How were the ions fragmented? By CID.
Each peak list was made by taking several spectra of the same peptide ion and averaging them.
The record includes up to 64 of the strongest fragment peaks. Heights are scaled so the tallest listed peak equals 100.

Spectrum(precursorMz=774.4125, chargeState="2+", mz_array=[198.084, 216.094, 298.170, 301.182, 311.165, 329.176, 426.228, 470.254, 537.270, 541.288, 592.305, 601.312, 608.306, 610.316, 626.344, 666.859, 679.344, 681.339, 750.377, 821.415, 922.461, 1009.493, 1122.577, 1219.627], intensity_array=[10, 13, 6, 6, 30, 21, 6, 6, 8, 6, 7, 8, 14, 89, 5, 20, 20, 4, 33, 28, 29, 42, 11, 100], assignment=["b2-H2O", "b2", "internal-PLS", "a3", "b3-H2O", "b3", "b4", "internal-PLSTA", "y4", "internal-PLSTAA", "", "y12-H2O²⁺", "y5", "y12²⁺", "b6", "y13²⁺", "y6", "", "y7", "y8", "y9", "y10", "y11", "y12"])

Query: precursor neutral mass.
It comes to 1546.810 Da, via (m/z − 1.00728) × 2.

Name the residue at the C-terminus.
Residue: arginine (R).

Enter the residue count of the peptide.
Its length is 15 residues.

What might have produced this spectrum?
NTIPLSTAAAANFTR
Reliability: high, 99%
Not ruled out: none

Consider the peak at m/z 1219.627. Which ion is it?
m/z 1219.627 is identified as y12, representing the last 12 residues (PLSTAAAANFTR), charge 1+.

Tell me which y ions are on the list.
y4, y5, y6, y7, y8, y9, y10, y11, y12 and y13.

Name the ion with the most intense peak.
The peak at m/z 1219.627 is y12: the last 12 residues (PLSTAAAANFTR), charge 1+.